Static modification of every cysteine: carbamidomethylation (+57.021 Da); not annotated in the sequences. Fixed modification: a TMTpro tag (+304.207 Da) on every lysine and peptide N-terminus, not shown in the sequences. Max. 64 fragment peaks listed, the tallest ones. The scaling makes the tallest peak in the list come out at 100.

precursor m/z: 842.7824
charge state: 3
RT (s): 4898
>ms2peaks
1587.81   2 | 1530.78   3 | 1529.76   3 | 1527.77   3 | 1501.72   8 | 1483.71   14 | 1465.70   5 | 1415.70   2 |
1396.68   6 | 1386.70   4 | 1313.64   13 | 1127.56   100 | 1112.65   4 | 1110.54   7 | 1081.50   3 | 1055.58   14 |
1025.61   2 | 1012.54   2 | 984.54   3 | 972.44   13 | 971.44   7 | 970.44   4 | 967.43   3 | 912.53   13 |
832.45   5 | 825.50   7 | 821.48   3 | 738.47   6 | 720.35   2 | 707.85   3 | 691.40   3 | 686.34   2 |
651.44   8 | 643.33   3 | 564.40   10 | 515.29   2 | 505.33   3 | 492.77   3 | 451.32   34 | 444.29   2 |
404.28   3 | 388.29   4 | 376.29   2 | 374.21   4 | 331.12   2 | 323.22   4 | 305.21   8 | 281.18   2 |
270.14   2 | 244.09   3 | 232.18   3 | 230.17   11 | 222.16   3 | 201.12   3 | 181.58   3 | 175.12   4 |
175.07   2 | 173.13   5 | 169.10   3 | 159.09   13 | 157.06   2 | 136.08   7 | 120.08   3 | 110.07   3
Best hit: RTESAYDWTSLSSSSIK
Match confidence: 99%
Molecular formula: C98[13C]14H178N24[15N]4O37 | Precursor error: -0.2 ppm | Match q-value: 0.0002 | Precursor neutral mass: 2525.325 Da | Order not fixed by the main ion series: R1-E3, S4-Y6
Ions assigned: imm. Y (136.08), int(SS-H2O) (157.06), imm. W (159.09), int(SL-CO) (173.13), int(SS) (175.07), int(SL) (201.12), tag ion (305.21), y1 (451.32), y2 (564.40), y3 (651.44), b3 (691.40), b9 2+ (707.85), y4 (738.47), y5 (825.50), b5-NH3 (832.45), y6 (912.53), a6 (984.54), b6 (1012.54), y7 (1025.61), b7-NH3 (1110.54), y8 (1112.65), b7 (1127.56), b8 (1313.64), b9-H2O (1396.68), b10-H2O (1483.71), b10 (1501.72)

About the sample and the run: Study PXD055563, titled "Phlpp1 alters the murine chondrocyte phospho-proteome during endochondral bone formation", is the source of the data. The sample was obtained from Mus musculus. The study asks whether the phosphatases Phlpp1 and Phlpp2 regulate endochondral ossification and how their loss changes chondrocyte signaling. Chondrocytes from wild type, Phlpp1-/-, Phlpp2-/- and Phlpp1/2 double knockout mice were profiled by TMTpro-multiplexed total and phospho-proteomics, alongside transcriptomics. Sample details: material: chondrocytes; extract: total protein (unenriched); fraction: 08. Protease used: trypsin. The measurements were made on Orbitrap Fusion Lumos.